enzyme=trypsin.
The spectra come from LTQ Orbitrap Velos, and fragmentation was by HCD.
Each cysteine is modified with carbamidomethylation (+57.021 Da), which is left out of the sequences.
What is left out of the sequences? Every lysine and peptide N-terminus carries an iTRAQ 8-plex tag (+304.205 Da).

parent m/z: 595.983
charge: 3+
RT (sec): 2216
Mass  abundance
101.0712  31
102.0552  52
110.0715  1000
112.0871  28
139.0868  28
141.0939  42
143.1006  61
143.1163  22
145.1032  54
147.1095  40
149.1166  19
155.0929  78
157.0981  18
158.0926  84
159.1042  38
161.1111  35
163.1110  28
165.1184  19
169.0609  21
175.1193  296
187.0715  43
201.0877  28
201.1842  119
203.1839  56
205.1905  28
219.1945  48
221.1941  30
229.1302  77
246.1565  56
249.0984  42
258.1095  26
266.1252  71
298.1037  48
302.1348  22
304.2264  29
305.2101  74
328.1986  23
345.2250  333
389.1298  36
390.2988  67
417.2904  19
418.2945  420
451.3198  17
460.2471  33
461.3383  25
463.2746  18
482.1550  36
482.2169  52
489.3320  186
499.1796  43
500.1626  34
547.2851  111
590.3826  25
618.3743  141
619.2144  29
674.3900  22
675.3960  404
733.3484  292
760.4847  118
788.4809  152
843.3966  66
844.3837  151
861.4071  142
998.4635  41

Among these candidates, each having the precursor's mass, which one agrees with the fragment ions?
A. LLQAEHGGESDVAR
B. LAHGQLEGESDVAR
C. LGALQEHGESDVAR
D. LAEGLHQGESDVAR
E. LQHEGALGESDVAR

Option: D; peptide: LAEGLHQGESDVAR. In terms of matched b and y ions, the counts are 7 for A, 8 for B, 7 for C, 14 for D and 7 for E.

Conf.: 99%
Peak identities: 101.0712: immonium Q, 102.0552: immonium E, 110.0715: immonium H, 112.0871: immonium R-NH3, 158.0926: y1-NH3, 169.0609: int. EG-H2O, 175.1193: y1, 187.0715: int. EG, 201.0877: int. AE, 229.1302: y2-NH3, 246.1565: y2, 258.1095: int. AEG, 266.1252: int. HQ, 302.1348: int. SDV, 305.2101: intact tag, 328.1986: y3-NH3, 345.2250: y3, 389.1298: int. GESD, 390.2988: a1, 418.2945: b1, 460.2471: y4, 461.3383: a2, 463.2746: b6(2+), 489.3320: b2, 547.2851: y5, 590.3826: a3, 618.3743: b3, 675.3960: b4, 733.3484: y7, 760.4847: a5, 788.4809: b5, 843.3966: y8-H2O, 844.3837: y8-NH3, 861.4071: y8, 998.4635: y9